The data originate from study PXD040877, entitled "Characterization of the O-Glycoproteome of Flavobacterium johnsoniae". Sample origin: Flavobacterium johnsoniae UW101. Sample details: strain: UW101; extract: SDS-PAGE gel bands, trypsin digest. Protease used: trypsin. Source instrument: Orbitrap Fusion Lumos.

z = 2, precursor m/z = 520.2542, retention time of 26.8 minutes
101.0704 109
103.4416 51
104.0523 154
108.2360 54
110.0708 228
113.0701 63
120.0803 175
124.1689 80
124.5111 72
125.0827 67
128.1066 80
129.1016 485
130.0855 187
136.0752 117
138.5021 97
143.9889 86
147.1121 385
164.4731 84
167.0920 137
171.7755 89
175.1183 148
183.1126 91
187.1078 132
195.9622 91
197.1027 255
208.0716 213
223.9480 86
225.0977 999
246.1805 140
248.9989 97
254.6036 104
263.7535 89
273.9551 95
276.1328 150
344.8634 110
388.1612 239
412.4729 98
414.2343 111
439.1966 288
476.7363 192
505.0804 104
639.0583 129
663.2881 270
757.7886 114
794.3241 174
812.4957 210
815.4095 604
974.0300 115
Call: SHYFQMVK - 99%
PTMs: none
Molecular formula: C48H70N12O12S
Calculated monoisotopic mass: 1038.4957 Da
Explained intensity: 62%
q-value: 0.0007
Organism: Flavobacterium johnsoniae
Measured neutral mass: 1038.494 Da
Order taken from the database: F4-Q5
Marked peaks:
101.0704 109 imm(Q)
103.4416 51 none
104.0523 154 imm(M)
108.2360 54 none
110.0708 228 imm(H)
113.0701 63 none
120.0803 175 imm(F)
124.1689 80 none
124.5111 72 none
125.0827 67 none
128.1066 80 none
129.1016 485 y(1)-H2O
130.0855 187 y(1)-NH3
136.0752 117 imm(Y)
138.5021 97 none
143.9889 86 none
147.1121 385 y(1)
164.4731 84 none
167.0920 137 none
171.7755 89 none
175.1183 148 none
183.1126 91 none
187.1078 132 none
195.9622 91 none
197.1027 255 a(2)
208.0716 213 none
223.9480 86 none
225.0977 999 b(2)
246.1805 140 y(2)
248.9989 97 none
254.6036 104 none
263.7535 89 none
273.9551 95 none
276.1328 150 int(FQ)
344.8634 110 none
388.1612 239 b(3)
412.4729 98 none
414.2343 111 none
439.1966 288 int(YFQ)
476.7363 192 y(7)++
505.0804 104 none
639.0583 129 none
663.2881 270 b(5)
757.7886 114 none
794.3241 174 b(6)
812.4957 210 none
815.4095 604 y(6)
974.0300 115 none